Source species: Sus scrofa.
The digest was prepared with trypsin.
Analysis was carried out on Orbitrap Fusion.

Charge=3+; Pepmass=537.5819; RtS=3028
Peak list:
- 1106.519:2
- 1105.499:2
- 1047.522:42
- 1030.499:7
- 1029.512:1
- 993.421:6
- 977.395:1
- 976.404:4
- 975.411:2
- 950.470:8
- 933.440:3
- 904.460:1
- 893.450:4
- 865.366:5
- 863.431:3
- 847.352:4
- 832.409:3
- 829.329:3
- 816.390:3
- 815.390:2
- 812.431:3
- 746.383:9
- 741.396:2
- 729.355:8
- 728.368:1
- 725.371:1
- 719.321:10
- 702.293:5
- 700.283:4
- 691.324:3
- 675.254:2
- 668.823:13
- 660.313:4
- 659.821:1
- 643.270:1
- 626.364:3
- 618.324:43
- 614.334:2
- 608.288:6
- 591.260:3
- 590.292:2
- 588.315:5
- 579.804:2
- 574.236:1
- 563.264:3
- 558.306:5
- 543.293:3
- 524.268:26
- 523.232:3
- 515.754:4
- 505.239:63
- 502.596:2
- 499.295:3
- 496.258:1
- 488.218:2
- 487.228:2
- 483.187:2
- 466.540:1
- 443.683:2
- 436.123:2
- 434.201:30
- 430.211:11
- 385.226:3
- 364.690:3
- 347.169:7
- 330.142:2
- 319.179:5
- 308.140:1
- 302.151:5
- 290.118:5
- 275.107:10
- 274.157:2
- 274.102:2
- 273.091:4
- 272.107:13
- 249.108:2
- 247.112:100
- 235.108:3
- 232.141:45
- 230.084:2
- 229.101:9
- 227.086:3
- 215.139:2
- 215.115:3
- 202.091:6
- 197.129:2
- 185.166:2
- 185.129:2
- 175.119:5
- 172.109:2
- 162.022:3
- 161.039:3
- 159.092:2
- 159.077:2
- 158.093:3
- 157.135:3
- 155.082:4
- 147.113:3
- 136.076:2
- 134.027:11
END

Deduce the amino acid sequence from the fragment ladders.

The 3+ precursor at m/z 537.5819 corresponds to a neutral mass of 1609.724 Da.

Here is the y series, read from the C-terminus and starting from water plus a proton (19.018):
y1 175.119: +156.101 = R
y2 232.141: +57.022 = G
y3 347.169: +115.028 = D
y4 434.201: +87.032 = S
y5 505.239: +71.038 = A
y6 618.324: +113.085 = L/I
y7 746.383: +128.059 = Q
y8 893.450: +147.067 = F
y9 950.470: +57.020 = G
y10 1047.522: +97.052 = P
The gap from the last y ion to the whole peptide (MH+) is 563.21, which corresponds to a stretch that the mass alone does not identify

The b series is read from the N-terminus and starts from a proton (1.007):
b2 275.107: +274.100 = perhaps C(+58.01) + L/I, or H + H (order unknown)
b3 436.123: +161.016 = C(+58.01)
b? 865.366: +429.243 = a stretch that the mass alone does not identify
b? 993.421: +128.055 = Q

b 436.123 plus y 1047.522 differs from the neutral mass plus two protons by 128.09 = K

The steps fix [gap 274.100]C(cm)KPGFQLASDGR, where a mass stands for residues that they leave open. L = Leu or Ile.

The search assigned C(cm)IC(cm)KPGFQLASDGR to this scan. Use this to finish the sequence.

Gap 274.100 -> C(cm)I (274.099)
The peptide's calculated mass is 1609.723 Da.

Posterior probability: 99%
Fragment annotation:
mz,ion
134.027,a1
155.082,int. PG
157.135,int. LA-28
158.093,y1-17
159.077,int. AS
175.119,y1
185.129,int. LA
215.115,y2-17
232.141,y2
247.112,a2
274.102,b4-17^2
275.107,b2
290.118,int. C(cm)K
302.151,int. PGF
330.142,y3-17
347.169,y3
364.690,y7-18^2
430.211,int. PGFQ
434.201,y4
436.123,b3
487.228,y5-18
505.239,y5
515.754,y10-17^2
524.268,y10^2
543.293,int. PGFQL
579.804,y11-17^2
588.315,y11^2
614.334,int. PGFQLA
618.324,y6
659.821,y12-18^2
660.313,y12-17^2
668.823,y12^2
700.283,b6-18
725.371,y13^2
728.368,y7-18
729.355,y7-17
746.383,y7
847.352,b7-18
865.366,b7
893.450,y8
933.440,y9-17
950.470,y9
975.411,b8-18
976.404,b8-17
993.421,b8
1029.512,y10-18
1030.499,y10-17
1047.522,y10